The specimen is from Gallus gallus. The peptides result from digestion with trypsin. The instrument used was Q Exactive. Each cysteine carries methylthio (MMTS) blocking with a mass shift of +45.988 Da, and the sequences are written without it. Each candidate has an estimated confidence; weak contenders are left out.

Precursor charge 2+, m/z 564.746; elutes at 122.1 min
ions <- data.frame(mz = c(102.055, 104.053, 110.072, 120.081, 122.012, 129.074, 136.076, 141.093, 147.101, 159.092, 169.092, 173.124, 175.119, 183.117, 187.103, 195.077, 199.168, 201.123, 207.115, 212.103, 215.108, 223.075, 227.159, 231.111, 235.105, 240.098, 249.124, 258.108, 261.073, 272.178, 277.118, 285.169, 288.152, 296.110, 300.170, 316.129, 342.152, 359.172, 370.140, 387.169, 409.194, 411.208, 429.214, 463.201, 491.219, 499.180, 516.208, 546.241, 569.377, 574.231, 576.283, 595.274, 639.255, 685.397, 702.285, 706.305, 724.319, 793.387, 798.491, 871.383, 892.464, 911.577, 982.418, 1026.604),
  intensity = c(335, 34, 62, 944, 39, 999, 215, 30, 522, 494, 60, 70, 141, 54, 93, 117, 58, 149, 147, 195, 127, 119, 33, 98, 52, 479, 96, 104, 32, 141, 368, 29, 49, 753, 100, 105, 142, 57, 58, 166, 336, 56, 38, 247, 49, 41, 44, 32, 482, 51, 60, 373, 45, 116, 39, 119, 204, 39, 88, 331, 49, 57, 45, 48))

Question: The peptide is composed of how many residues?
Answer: Peptide length = 8 residues.

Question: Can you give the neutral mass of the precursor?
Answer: Neutral mass: 1127.477 Da; formula: (m/z − 1.00728) × 2.

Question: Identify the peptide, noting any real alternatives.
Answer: EQFEWLCK
Probability: 99%

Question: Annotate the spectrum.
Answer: y2 at 296.110, y3 at 409.194, y4 at 595.274, y5 at 724.319, y6 at 871.383, b2 at 258.108, y5-H2O at 706.305, y7-NH3 at 982.418, y7-H2O^2+ at 491.219, b2-H2O at 240.098, b3-H2O at 387.169, b4-H2O at 516.208, b5-H2O at 702.285, a1 at 102.055, int FE-CO at 249.124, int WL-CO at 272.178, int FE at 277.118, int WL at 300.170, int EW at 316.129, int EWL at 429.214, int FEW at 463.201, int FEWL at 576.283, immonium F at 120.081, immonium W at 159.092

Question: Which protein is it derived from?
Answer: Prolyl endopeptidase (PREP, A0A8V0YJW4), residues 658 to 665; it is shared, with other genes numbering 1.

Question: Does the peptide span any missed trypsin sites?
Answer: Zero missed sites.

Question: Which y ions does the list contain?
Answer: y2, y3, y4, y5 and y6.

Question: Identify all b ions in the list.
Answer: b2.